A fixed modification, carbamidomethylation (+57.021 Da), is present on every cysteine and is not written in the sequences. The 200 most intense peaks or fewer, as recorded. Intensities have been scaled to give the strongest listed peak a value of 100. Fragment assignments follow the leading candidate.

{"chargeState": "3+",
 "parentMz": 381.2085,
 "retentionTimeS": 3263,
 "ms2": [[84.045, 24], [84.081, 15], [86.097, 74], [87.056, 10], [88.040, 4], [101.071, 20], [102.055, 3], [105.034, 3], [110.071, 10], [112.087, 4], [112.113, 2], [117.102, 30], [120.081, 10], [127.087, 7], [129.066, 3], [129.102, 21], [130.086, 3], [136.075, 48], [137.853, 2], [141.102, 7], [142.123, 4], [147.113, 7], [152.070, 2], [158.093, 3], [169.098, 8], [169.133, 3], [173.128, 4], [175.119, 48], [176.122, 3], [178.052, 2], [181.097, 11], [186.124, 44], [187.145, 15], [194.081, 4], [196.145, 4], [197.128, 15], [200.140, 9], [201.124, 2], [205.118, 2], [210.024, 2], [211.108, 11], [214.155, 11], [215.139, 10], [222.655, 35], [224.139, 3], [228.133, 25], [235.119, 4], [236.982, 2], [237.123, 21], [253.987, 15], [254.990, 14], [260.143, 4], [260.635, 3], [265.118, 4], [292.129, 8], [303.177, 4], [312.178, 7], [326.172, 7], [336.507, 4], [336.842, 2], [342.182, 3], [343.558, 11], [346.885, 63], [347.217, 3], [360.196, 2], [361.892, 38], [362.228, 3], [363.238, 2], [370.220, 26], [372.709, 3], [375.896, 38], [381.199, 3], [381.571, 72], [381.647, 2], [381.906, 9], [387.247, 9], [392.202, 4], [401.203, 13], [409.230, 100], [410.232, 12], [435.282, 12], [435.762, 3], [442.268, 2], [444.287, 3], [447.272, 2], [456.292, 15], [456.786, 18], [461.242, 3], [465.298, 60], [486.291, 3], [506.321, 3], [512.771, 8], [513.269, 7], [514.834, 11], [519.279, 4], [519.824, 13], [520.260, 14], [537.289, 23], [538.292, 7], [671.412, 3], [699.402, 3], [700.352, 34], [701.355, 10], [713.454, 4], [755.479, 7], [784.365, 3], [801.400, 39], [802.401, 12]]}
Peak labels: imm. Q-NH3 at 84.045, imm. L/I at 86.097, imm. Q at 101.071, imm. H at 110.071, imm. R-NH3 at 112.087, imm. Y at 136.075, y1-NH3 at 158.093, y1 at 175.119, y1 M+1 at 176.122, a2 at 200.140, y3^2+ at 205.118, b2-NH3 at 211.108, b2 at 228.133, y4-NH3^2+ at 260.635, y2 at 312.178, y3-NH3 at 392.202, y6^2+ at 401.203, y3 at 409.230, y3 M+1 at 410.232, b4 at 442.268, y8-H2O^2+ at 512.771, y8-H2O^2+ M+1 at 513.269, y4-H2O at 519.279, y4-NH3 at 520.260, y4 at 537.289, y4 M+1 at 538.292, y5 at 700.352, y5 M+1 at 701.355, y6-NH3 at 784.365, y6 at 801.400, y6 M+1 at 802.401
Shortlist:
* VQITYQPHR [0.99]
Elemental formula: C51H80N16O14
Precursor mass error: -0.3 ppm
Explained intensity: 41%
Bond coverage: 7 of 8
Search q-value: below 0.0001

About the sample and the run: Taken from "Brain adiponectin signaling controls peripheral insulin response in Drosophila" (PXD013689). Taxon: Drosophila melanogaster. Recorded for this sample: material: whole larvae lysate; extract: anti-Myc immunoprecipitation. Proteolysis: trypsin. Instrument | Q Exactive.